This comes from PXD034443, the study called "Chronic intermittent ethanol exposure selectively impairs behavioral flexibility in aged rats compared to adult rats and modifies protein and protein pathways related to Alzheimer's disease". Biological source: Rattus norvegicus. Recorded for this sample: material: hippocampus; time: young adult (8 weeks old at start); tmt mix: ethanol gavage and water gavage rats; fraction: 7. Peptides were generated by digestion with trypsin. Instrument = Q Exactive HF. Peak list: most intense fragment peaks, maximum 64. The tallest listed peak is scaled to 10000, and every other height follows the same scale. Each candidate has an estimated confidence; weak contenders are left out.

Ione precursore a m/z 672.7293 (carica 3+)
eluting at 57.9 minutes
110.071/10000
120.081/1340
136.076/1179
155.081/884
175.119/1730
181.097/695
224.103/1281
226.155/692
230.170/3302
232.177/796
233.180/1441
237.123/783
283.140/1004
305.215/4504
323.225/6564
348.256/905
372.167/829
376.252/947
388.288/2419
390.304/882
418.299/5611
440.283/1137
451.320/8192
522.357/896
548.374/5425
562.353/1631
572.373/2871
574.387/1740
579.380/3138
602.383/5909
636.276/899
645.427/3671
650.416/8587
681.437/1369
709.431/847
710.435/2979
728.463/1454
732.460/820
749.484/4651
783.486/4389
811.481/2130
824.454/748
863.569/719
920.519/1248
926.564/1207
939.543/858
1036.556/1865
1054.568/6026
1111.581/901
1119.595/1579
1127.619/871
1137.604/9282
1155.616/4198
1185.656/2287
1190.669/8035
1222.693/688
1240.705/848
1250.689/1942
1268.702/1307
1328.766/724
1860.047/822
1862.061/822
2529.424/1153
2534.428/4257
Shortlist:
* [+304.2071]-LPGHTQDTLVAQK[+304.2071]: 99%
Elemental formula: C77[13C]14H152N20[15N]4O26
Monoisotopic mass: 2015.1661 Da
Share of listed intensity explained: 34%
Protein match: Choline O-acetyltransferase (Chat, P32738)
Observed mass: 2015.166 Da
Residues the ladder does not order: P2-G3, T5-L9
Fragment assignments:
110.071/10000 "immonium H"
120.081/1340 "none"
136.076/1179 "none"
155.081/884 "none"
175.119/1730 "none"
181.097/695 "none"
224.103/1281 "none"
226.155/692 "none"
230.170/3302 "none"
232.177/796 "none"
233.180/1441 "none"
237.123/783 "none"
283.140/1004 "none"
305.215/4504 "intact tag"
323.225/6564 "none"
348.256/905 "none"
372.167/829 "none"
376.252/947 "none"
388.288/2419 "none"
390.304/882 "a1"
418.299/5611 "b1"
440.283/1137 "none"
451.320/8192 "y1"
522.357/896 "none"
548.374/5425 "none"
562.353/1631 "y2-NH3"
572.373/2871 "b3"
574.387/1740 "none"
579.380/3138 "y2"
602.383/5909 "none"
636.276/899 "internal PGHTQD"
645.427/3671 "none"
650.416/8587 "y3"
681.437/1369 "a4"
709.431/847 "b4"
710.435/2979 "none"
728.463/1454 "none"
732.460/820 "y4-NH3"
749.484/4651 "y4"
783.486/4389 "none"
811.481/2130 "none"
824.454/748 "none"
863.569/719 "none"
920.519/1248 "b6-H2O"
926.564/1207 "none"
939.543/858 "none"
1036.556/1865 "none"
1054.568/6026 "none"
1111.581/901 "none"
1119.595/1579 "none"
1127.619/871 "none"
1137.604/9282 "none"
1155.616/4198 "none"
1185.656/2287 "none"
1190.669/8035 "none"
1222.693/688 "none"
1240.705/848 "none"
1250.689/1942 "none"
1268.702/1307 "none"
1328.766/724 "none"
1860.047/822 "none"
1862.061/822 "none"
2529.424/1153 "none"
2534.428/4257 "none"